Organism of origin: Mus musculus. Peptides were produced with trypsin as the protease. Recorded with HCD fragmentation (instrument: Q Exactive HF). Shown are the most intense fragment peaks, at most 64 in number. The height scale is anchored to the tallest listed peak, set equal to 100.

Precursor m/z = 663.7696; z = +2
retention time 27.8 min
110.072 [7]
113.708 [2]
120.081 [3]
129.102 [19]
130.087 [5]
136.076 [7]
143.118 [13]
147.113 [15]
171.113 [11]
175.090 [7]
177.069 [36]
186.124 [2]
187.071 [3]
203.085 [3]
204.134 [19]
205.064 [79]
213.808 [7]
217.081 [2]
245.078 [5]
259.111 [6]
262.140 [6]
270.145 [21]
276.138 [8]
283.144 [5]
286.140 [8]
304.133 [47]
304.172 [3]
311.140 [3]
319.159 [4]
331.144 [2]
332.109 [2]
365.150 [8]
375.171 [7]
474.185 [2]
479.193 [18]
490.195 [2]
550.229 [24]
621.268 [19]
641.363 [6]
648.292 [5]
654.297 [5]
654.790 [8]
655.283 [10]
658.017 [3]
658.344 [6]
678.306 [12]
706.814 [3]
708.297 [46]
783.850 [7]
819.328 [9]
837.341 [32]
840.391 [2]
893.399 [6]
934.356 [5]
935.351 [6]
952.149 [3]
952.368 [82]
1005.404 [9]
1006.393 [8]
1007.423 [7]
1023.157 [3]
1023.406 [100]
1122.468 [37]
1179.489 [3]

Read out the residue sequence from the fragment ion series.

The precursor m/z of 663.7696 at charge 2+ translates to a neutral mass of 1325.525 Da.

y ladder, read from the C-terminal end, beginning with water plus a proton (19.018):
y1 147.113: +128.095 = K
y2 262.140: +115.027 = D
y3 365.150: +103.010 = C
y4 479.193: +114.043 = N
y5 550.229: +71.036 = A
y6 621.268: +71.039 = A
y7 708.297: +87.029 = S
y8 837.341: +129.044 = E
y9 952.368: +115.027 = D
y10 1023.406: +71.038 = A
y11 1122.468: +99.062 = V
From the last y ion to the intact peptide (MH+): 204.06 = tentatively C + T, or G + M(+15.99), order unknown

In the b series, reading runs from the N-terminus and begins at a proton (1.007):
b2 205.064: +204.057 = tentatively C + T, or G + M(+15.99), order unknown
b3 304.133: +99.069 = V
b4 375.171: +71.038 = A
b5 490.195: +115.024 = D

The steps fix {204.057}VADESAANCDK, where a mass stands for residues that they leave open.

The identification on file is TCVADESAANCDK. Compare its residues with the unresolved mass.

204.057 = TC (calculated 204.057)
The whole peptide comes to 1325.523 Da, against 1325.525 measured.

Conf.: confident, 99%
Marked peaks: 129.102 is y1-H2O | 130.087 is y1-NH3 | 143.118 is internal VA-CO | 147.113 is y1 | 171.113 is internal VA | 175.090 is internal CV-CO | 177.069 is a2 | 187.071 is internal AD | 203.085 is internal CV | 205.064 is b2 | 217.081 is internal ES | 245.078 is internal DE | 262.140 is y2 | 276.138 is a3 | 286.140 is internal VAD | 304.133 is b3 | 311.140 is y6(2+) | 332.109 is internal DES | 365.150 is y3 | 375.171 is b4 | 479.193 is y4 | 490.195 is b5 | 550.229 is y5 | 621.268 is y6 | 708.297 is y7 | 819.328 is y8-H2O | 837.341 is y8 | 934.356 is y9-H2O | 935.351 is y9-H2O iso1 | 952.368 is y9 | 1005.404 is y10-H2O | 1023.406 is y10 | 1122.468 is y11